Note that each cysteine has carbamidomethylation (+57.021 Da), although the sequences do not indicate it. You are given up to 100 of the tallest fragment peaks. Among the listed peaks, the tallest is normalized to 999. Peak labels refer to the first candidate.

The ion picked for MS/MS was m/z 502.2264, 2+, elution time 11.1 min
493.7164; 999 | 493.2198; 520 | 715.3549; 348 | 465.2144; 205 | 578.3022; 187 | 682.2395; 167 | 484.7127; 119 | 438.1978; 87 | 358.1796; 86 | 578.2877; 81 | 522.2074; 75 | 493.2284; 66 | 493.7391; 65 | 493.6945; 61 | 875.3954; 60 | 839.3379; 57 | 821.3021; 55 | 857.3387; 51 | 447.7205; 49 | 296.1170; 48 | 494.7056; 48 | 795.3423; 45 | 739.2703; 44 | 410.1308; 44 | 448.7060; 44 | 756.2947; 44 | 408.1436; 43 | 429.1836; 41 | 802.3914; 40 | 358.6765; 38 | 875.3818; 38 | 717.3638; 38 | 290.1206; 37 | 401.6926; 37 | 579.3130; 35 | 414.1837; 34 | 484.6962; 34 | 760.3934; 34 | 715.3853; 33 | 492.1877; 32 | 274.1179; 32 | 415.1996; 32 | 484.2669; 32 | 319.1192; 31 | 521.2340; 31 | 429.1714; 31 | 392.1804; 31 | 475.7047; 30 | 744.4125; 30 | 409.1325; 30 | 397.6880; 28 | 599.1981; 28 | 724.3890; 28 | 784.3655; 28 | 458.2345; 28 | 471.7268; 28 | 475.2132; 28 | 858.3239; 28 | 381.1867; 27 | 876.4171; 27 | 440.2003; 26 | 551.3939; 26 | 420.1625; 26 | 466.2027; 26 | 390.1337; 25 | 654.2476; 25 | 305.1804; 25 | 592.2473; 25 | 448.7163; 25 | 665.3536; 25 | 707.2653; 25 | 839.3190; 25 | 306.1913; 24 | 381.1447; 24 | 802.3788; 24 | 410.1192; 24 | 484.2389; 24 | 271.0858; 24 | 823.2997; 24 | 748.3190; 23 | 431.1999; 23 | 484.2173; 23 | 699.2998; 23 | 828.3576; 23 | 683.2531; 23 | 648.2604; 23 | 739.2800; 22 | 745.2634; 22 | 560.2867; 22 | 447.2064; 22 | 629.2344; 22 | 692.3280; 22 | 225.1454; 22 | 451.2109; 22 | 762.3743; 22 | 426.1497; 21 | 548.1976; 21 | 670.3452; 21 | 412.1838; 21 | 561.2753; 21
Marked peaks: precursor-NH3++ 493.7164; precursor-H2O++ 493.2198; y6+ 715.3549; y4+ 465.2144; y5+ 578.3022; b5-NH3+ 682.2395; y7++ 438.1978; y6++ 358.1796; b4-NH3+ 522.2074; b7-H2O+ 839.3379; b7+ 857.3387; b6-NH3+ 739.2703; b6+ 756.2947; b3-H2O+ 408.1436; y7-H2O++ 429.1836; y7+ 875.3818; b4-H2O+ 521.2340; b7++ 429.1714; b3-NH3+ 409.1325; b7-H2O++ 420.1625; y3+ 305.1804; b2-H2O+ 271.0858; y5-H2O+ 560.2867; y4-H2O+ 447.2064; b3+ 426.1497; y5-NH3+ 561.2753
Best candidate: QCHICGTK
Confidence: 0.99
PTMs: only the fixed ones; Chemical formula: C39H66N14O13S2; Taxon: Candidatus Lokiarchaeum; Measured neutral mass: 1002.438 Da; Residues the ladder does not order: none

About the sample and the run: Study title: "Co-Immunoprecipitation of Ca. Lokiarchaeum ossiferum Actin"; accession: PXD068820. Taxonomy: Candidatus Lokiarchaeum ossiferum. The sample: material: formaldehyde-crosslinked cell lysate; treatment: anti-Lokiactin antibody pull-down; extract: immunoprecipitation, on-bead digest. The peptides come from proteins digested with trypsin. Tandem mass spectra were obtained on timsTOF HT.